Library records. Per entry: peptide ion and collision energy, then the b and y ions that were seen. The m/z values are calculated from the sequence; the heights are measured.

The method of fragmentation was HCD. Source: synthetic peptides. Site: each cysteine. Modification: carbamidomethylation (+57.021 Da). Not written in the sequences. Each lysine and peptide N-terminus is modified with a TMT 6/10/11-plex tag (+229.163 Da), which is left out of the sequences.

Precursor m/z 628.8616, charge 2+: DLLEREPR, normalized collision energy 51
175.1190/98 <y1>
272.1717/90 <y2>
279.1613/2 <y4²⁺>
345.1971/100 <b1>
400.2247/2 <y6²⁺>
401.2143/10 <y3>
428.7581/2 <b5²⁺>
458.2812/61 <b2>
557.3154/3 <y4>
571.3653/33 <b3>
700.4079/18 <b4>
799.4421/2 <y6>

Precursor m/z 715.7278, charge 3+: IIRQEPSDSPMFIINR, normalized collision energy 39
175.1190/31 <y1>
289.1619/7 <y2>
306.7234/17 <b3²⁺>
343.2543/17 <b1>
370.7527/7 <b4²⁺>
402.2459/11 <y3>
435.2740/38 <b5²⁺>
445.7495/3 <y7²⁺>
456.3383/13 <b2>
483.8003/3 <b6²⁺>
489.2655/4 <y8²⁺>
515.3300/10 <y4>
527.3163/5 <b7²⁺>
584.8298/100 <b8²⁺>
612.4395/6 <b3>
628.3458/32 <b9²⁺>
638.8214/2 <y11²⁺>
662.3984/20 <y5>
676.8722/10 <b10²⁺>
742.3925/46 <b11²⁺>
793.4389/12 <y6>
815.9266/26 <b12²⁺>
869.5406/3 <b5>
872.4687/8 <b13²⁺>
890.4917/25 <y7>
901.9645/3 <y15²⁺>
929.0107/1 <b14²⁺>
977.5237/43 <y8>
986.0322/4 <b15²⁺>
1092.5507/5 <y9>
1168.6523/5 <b8>
1179.5826/4 <y10>
1255.6843/2 <b9>
1276.6354/14 <y11>
1405.6780/2 <y12>

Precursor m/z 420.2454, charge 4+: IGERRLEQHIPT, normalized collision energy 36
120.0655/1 <y1>
217.1183/100 <y2>
281.1784/1 <b5³⁺>
343.2133/1 <b4²⁺>
343.2543/4 <b1>
361.8873/22 <b7³⁺>
404.5735/28 <b8³⁺>
421.2639/8 <b5²⁺>
450.2597/31 <b9³⁺>
477.8059/3 <b6²⁺>
529.3184/14 <b3>
542.3273/35 <b7²⁺>
575.3280/1 <y9²⁺>
606.3565/44 <b8²⁺>
674.8860/12 <b9²⁺>
685.4194/1 <b4>
1211.7058/3 <b8>

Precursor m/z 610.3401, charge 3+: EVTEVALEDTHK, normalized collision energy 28
257.1710/54 <y2²⁺>
307.6948/62 <y3²⁺>
359.2128/8 <b1>
365.2083/31 <y4²⁺>
376.2757/70 <y1>
458.2812/7 <b2>
513.3347/56 <y2>
521.7902/16 <y7²⁺>
559.3289/8 <b3>
571.3243/7 <y8²⁺>
614.3823/29 <y3>
686.3695/3 <y10²⁺>
688.3715/46 <b4>
727.3723/17 <b11²⁺>
729.4092/48 <y4>
735.9037/6 <y11²⁺>
787.4399/34 <b5>
858.4770/100 <b6>
971.5611/26 <b7>
1042.5730/5 <y7>
1100.6036/13 <b8>
1215.6306/18 <b9>
1316.6783/12 <b10>

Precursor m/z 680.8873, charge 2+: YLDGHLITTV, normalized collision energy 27
110.0706/1 <immonium H>
219.1339/5 <y2>
320.1816/6 <y3>
408.2161/56 <b5²⁺>
433.2657/2 <y4>
464.7581/100 <b6²⁺>
521.3002/66 <b7²⁺>
546.3497/1 <y5>
571.8240/37 <b8²⁺>
621.3445/7 <b3>
622.3478/13 <b9²⁺>
678.3660/3 <b4>
740.4301/2 <y7>
815.4249/11 <b5>
928.5090/9 <b6>
1041.5930/6 <b7>

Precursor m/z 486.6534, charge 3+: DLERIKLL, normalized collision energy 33
132.1019/7 <y1>
245.1860/17 <y2>
345.1971/54 <b1>
372.2161/40 <b4²⁺>
428.7581/3 <b5²⁺>
436.3181/56 <y5²⁺>
458.2812/25 <b2>
500.8394/14 <y6²⁺>
557.3815/100 <y7²⁺>
587.3238/28 <b3>
602.4438/24 <y3>
715.5280/15 <y4>

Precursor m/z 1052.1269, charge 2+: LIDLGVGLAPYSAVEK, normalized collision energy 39
343.2543/60 <b1>
376.2757/43 <y1>
456.3383/26 <b2>
505.3183/31 <y2>
571.3653/100 <b3>
604.3867/17 <y3>
675.4238/10 <y4>
684.4493/21 <b4>
741.4708/39 <b5>
762.4559/13 <y5>
840.5392/19 <b6>
897.5607/30 <b7>
925.5192/3 <y6>
1010.6448/20 <b8>
1022.5720/44 <y7>
1081.6819/21 <b9>
1093.6091/15 <y8>
1206.6931/3 <y9>
1263.7146/13 <y10>
1362.7831/2 <y11>
1419.8044/5 <y12>
1532.8885/3 <y13>
1647.9155/2 <y14>

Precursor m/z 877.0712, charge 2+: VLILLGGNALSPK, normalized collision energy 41
329.2386/74 <b1>
376.2757/26 <y1>
442.3227/100 <b2>
473.3285/97 <y2>
555.4067/75 <b3>
560.3605/30 <y3>
668.4908/46 <b4>
673.4446/7 <y4>
744.4817/4 <y5>
781.5749/13 <b5>
838.5963/5 <b6>
858.5247/2 <y6>
895.6178/4 <b7>
915.5461/3 <y7>
972.5676/8 <y8>
1009.6607/6 <b8>
1080.6979/6 <b9>
1085.6516/4 <y9>
1193.7819/2 <b10>
1198.7357/3 <y10>
1280.8140/1 <b11>
1311.8197/1 <y11>

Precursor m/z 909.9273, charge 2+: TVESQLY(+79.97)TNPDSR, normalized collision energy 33
175.1190/9 <y1>
262.1510/100 <y2>
331.2179/16 <b1>
377.1779/1 <y3>
430.2863/14 <b2>
474.2307/17 <y4>
559.3289/21 <b3>
588.2736/4 <y5>
646.3609/7 <b4>
689.3213/5 <y6>
774.4195/12 <b5>
887.5035/11 <b6>
932.3510/5 <y7>
1045.4351/4 <y8>
1130.5332/6 <b7>
1231.5809/3 <b8>
1260.5256/8 <y10>
1345.6238/10 <b9>
1389.5682/4 <y11>
1488.6366/5 <y12>
1557.7035/15 <b11>
1644.7356/2 <b12>

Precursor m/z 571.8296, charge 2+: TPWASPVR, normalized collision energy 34
175.1190/70 <y1>
274.1874/1 <y2>
331.2179/62 <b1>
371.2401/13 <y3>
406.7243/3 <y7²⁺>
428.2707/2 <b2>
458.2722/8 <y4>
529.3093/14 <y5>
614.3500/18 <b3>
685.3871/25 <b4>
715.3886/17 <y6>
772.4191/31 <b5>
812.4413/100 <y7>
869.4719/8 <b6>
968.5403/12 <b7>

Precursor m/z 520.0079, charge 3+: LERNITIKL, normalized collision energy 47
132.1019/5 <y1>
314.7026/57 <b3²⁺>
343.2543/62 <b1>
371.7241/33 <b4²⁺>
428.2661/9 <b5²⁺>
472.2969/65 <b2>
478.7899/23 <b6²⁺>
489.3598/100 <y2>
535.3320/10 <b7²⁺>
543.8635/9 <y7²⁺>
602.4438/39 <y3>
608.3848/5 <y8²⁺>
628.3979/9 <b3>
703.4915/39 <y4>
742.4409/6 <b4>
816.5756/5 <y5>
855.5250/2 <b5>
956.5726/7 <b6>
1069.6567/6 <b7>